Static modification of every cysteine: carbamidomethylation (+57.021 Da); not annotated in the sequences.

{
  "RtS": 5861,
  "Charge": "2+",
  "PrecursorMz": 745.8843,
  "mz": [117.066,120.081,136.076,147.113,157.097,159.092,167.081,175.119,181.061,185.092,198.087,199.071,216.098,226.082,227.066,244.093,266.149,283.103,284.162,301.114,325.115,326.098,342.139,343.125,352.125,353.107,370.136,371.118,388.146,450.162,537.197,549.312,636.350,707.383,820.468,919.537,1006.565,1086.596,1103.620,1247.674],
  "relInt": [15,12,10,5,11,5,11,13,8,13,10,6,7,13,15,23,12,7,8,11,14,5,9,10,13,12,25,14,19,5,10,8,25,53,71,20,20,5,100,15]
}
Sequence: QDGSPSVIASFNLR
Est. probability: 99%
Mods: none | Chemical formula: C64H103N19O22 | Theoretical neutral mass: 1489.7525 Da | Protein match: Type IV secretion system protein CagE (cagE, Q48252) | Protein's organism: Helicobacter pylori | Precursor neutral mass: 1489.754 Da | Order taken from the database: Q1-D2, F11-L13
Labelled peaks: F immonium (120.081); int. SP-CO (157.097); int. SP-H2O (167.081); y1 (175.119); int. SP (185.092); a2 (216.098); b2-H2O (226.082); b2-NH3 (227.066); b2 (244.093); int. PSV-H2O (266.149); b3-H2O (283.103); int. PSV (284.162); b3 (301.114); b4-H2O (370.136); b4-NH3 (371.118); b4 (388.146); y4 (549.312); y5 (636.350); y6 (707.383); y7 (820.468); y8 (919.537); y9 (1006.565); y10-NH3 (1086.596); y10 (1103.620); y12 (1247.674)

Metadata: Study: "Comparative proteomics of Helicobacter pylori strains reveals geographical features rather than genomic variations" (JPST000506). Conditions of this sample: organism: Helicobacter pylori. The peptides come from proteins digested with trypsin.